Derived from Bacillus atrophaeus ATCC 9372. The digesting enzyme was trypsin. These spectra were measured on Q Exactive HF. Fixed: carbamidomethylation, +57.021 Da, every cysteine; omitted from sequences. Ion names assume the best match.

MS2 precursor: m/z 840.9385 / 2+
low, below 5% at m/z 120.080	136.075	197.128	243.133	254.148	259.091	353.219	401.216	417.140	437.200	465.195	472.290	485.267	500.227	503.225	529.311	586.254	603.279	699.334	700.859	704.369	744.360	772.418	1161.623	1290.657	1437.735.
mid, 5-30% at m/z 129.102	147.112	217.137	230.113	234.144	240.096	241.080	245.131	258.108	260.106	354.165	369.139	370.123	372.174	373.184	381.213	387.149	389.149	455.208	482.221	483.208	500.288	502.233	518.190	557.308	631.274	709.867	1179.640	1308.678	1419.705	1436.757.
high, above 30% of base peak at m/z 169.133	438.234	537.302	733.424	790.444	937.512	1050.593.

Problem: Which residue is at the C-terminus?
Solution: K (lysine).

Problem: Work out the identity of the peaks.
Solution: y_1 at 147.112, y_2 at 234.144, y_3 at 381.213, y_4 at 438.234, y_5 at 537.302, y_7 at 733.424, y_8 at 790.444, y_9 at 937.512, y_10 at 1050.593, y_11 at 1179.640, y_12 at 1308.678, b_2 at 245.131, b_3 at 373.184, b_4 at 502.233, b_5 at 631.274, b_6 at 744.360, y_1-H2O at 129.102, y_11-H2O at 1161.623, y_12-H2O at 1290.657, y_13-NH3 at 1419.705, y_13-H2O++ at 709.867, a_2 at 217.137, a_5 at 603.279, int. PV-CO at 169.133, int. PV at 197.128, int. QE-CO at 230.113, int. QE-H2O at 240.096, int. EE-H2O at 241.080, int. EI at 243.133, int. GPV at 254.148, int. QE at 258.108, int. EE at 259.091, int. MQ at 260.106, int. GPVV at 353.219, int. EEI-H2O at 354.165, int. QEE-H2O at 369.139, int. EEI at 372.174, int. QEE at 387.149, int. MQE at 389.149, int. FGPV at 401.216, int. PVVGF at 500.288, int. MQEE at 518.190, immonium F at 120.080

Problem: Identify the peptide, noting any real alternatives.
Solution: LMQEEIFGPVVGFSK, probability 99%

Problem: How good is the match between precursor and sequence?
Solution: Expected m/z 840.9369; deviation +1.9 ppm.

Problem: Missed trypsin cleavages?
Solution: Zero.

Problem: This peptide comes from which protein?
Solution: 1-pyrroline-5-carboxylate dehydrogenase (rocA, A0ABM5M4L2), residues 412 to 426.

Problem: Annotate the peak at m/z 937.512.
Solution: Peak m/z 937.512 -> y_9: the last 9 residues (FGPVVGFSK), charge 1+.